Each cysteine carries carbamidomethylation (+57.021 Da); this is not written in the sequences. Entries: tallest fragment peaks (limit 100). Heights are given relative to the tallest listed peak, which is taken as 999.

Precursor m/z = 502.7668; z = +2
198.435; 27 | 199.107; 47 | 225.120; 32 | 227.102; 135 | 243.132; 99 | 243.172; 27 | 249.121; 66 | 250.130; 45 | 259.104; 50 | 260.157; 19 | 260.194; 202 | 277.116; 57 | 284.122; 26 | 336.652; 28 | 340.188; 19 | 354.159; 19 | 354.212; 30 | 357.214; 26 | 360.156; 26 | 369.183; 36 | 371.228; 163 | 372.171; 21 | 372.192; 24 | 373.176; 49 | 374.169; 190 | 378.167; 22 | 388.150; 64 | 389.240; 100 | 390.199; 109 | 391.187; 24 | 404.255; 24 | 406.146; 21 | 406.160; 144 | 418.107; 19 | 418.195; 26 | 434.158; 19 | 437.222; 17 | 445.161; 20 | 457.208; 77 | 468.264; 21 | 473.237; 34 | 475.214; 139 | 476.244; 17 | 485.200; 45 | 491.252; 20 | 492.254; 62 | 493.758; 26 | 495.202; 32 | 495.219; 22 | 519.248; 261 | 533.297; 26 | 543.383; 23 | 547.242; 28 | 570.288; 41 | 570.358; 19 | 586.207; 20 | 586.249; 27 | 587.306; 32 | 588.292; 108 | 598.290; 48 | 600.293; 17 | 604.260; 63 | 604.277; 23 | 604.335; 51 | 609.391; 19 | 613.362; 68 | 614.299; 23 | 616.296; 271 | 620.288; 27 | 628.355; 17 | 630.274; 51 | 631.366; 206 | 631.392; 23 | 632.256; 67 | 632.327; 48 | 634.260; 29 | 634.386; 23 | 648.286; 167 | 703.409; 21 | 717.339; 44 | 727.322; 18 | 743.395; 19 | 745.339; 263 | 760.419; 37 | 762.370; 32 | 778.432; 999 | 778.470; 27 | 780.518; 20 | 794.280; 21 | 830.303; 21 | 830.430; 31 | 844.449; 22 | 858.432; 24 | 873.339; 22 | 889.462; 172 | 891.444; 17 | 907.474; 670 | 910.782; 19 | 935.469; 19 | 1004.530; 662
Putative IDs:
#1 PEFEIELK, confident, 99%
Modifications: none | Molecular formula: C47H73N9O15 | Calculated mass: 1003.5226 Da | Share of listed intensity explained: 70% | Source protein: Small ribosomal subunit protein uS8 (rpsH, B8H4E8) | Organism: Caulobacter vibrioides | Termini: one end was not made by the enzyme | Order not shown by the fragments: E4-I5
Fragment matches:
260.194 → y2
389.240 → y3
631.366 → y5
778.432 → y6
907.474 → y7
227.102 → b2
374.169 → b3
616.296 → b5
745.339 → b6
858.432 → b7
243.172 → y2-NH3
371.228 → y3-H2O
613.362 → y5-H2O
760.419 → y6-H2O
889.462 → y7-H2O
485.200 → b4-H2O
598.290 → b5-H2O
727.322 → b6-H2O
199.107 → a2
717.339 → a6
830.430 → a7
493.758 → prec-H2O²⁺
1004.530 → prec
243.132 → int. EI
249.121 → int. EF-CO
277.116 → int. EF
372.192 → int. FEI-H2O
388.150 → int. EFE-H2O
390.199 → int. FEI
406.160 → int. EFE
519.248 → int. EFEI

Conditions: Sampled organism(s): Caulobacter vibrioides NA1000. The proteins were cleaved with trypsin. MS instrument: timsTOF Pro.